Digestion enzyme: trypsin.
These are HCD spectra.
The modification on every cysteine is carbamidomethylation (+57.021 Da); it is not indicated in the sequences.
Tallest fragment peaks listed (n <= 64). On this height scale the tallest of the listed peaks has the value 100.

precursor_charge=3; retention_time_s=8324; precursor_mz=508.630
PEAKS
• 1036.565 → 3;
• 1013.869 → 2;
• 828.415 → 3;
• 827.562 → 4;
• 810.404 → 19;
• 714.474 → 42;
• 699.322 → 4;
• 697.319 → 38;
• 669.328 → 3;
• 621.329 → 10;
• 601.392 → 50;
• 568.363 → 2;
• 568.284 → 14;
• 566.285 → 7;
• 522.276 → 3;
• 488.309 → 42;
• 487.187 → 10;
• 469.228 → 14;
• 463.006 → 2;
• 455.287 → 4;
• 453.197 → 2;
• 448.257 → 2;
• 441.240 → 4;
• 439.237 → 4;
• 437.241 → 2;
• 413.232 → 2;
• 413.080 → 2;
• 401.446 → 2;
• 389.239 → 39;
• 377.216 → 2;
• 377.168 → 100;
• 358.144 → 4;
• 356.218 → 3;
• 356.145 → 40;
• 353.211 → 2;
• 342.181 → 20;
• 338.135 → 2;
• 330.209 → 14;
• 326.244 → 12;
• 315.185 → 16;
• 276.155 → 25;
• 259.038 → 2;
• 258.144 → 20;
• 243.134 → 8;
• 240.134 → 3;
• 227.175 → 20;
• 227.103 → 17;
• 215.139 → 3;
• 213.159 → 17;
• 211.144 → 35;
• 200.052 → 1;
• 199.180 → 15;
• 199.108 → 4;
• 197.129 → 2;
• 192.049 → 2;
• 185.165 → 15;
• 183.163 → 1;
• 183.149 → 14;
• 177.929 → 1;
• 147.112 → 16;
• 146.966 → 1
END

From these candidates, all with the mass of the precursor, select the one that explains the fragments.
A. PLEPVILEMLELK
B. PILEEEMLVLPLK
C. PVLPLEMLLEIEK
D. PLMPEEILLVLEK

D, peptide PLMPEEILLVLEK. Matched b and y ions per candidate: 4 for A, 2 for B, 4 for C and 14 for D.

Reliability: 0.99
Annotated peaks: y1 at 147.112, a2 at 183.149, int(LV-CO) at 185.165, int(PE-CO) at 199.108, int(IL-CO) at 199.180, b2 at 211.144, int(LV) at 213.159, int(EI-CO) at 215.139, int(PE) at 227.103, int(IL) at 227.175, int(EI) at 243.134, y2-H2O at 258.144, y2 at 276.155, int(LLV) at 326.244, int(PEE-H2O) at 338.135, b3 at 342.181, int(PEE) at 356.145, int(EIL) at 356.218, int(MPE) at 358.144, y3 at 389.239, b4 at 439.237, int(LVLE) at 455.287, int(PEEI) at 469.228, int(MPEE) at 487.187, y4 at 488.309, b5 at 568.284, y5 at 601.392, a6 at 669.328, b6 at 697.319, y6 at 714.474, b7 at 810.404, y7 at 827.562, b9 at 1036.565